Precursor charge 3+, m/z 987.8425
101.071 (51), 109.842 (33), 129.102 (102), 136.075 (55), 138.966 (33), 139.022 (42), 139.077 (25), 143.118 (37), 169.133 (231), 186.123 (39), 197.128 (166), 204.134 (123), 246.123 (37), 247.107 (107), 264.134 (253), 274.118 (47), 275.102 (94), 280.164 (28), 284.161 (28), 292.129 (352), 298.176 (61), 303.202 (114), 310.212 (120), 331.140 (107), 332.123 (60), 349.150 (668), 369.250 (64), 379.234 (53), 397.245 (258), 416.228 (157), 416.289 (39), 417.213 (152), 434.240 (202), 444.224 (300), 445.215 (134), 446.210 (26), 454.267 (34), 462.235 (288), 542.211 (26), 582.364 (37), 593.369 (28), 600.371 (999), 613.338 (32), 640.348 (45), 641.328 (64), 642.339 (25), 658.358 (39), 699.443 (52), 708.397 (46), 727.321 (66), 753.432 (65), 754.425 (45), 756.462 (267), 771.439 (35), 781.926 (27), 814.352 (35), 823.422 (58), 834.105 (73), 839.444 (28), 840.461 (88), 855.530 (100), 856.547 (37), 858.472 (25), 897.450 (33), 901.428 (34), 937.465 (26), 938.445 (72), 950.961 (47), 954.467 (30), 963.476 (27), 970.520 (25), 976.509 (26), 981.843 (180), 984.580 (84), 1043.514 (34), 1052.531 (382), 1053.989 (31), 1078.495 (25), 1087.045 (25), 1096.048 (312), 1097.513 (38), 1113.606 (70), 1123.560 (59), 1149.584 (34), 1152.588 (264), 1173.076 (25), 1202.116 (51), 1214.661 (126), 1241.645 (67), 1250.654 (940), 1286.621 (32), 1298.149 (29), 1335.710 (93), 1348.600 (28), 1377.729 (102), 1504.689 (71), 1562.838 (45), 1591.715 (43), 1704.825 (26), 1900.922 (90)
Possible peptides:
1. QYGLPVLSPVDDDGKYTEEVGVPSLVGK 99%
Modifications: none
Chemical formula: C133H209N31O45
Precursor error: +1.3 ppm
Cleavages seen: 21 of 27
Species: Akkermansia muciniphila
Precursor neutral mass: 2960.506 Da
Order not shown by the fragments: Q1-Y2, P9-V10, G14-K15, P23-S24, G27-K28
Fragment matches:
a1 101.071
y1-18 129.102
imm(Y) 136.075
int PV-28 169.133
y2-18 186.123
int PV 197.128
y2 204.134
a2 264.134
b2-18 274.118
b2-17 275.102
int LSP-18 280.164
int SPV 284.161
b2 292.129
int LSP 298.176
y3 303.202
int LPV 310.212
b3-18 331.140
b3-17 332.123
b3 349.150
int PVLS 397.245
y4 416.289
a4 434.240
b4-18 444.224
b4-17 445.215
int PSLVG 454.267
b4 462.235
int PVDDD 542.211
y6-18 582.364
int PVLSPV 593.369
y6 600.371
b6-18 640.348
b6-17 641.328
b6 658.358
y7 699.443
b7-18 753.432
b7-17 754.425
y8 756.462
b7 771.439
y15^2+ 781.926
y16^2+ 839.444
b8-18 840.461
y9 855.530
b8 858.472
y18^2+ 954.467
precursor-18^3+ 981.843
y10 984.580
y20-18^2+ 1043.514
y20^2+ 1052.531
b19^2+ 1053.989
y21-18^2+ 1087.045
y21^2+ 1096.048
y11 1113.606
y22^2+ 1152.588
b22-17^2+ 1173.076
y23^2+ 1202.116
y12 1214.661
y24-18^2+ 1241.645
y24^2+ 1250.654
y26^2+ 1335.710
y13 1377.729
y15 1562.838

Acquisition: Sample organism: Akkermansia muciniphila ATCC BAA-835. Recorded for this sample: strain: MucT (ATCC BAA-835); material: cells; medium: basal medium; treatment: vehicle control; time: 12 h. Protease for the digest: trypsin. Fragmentation was carried out by HCD, with Orbitrap Exploris 480 as the instrument.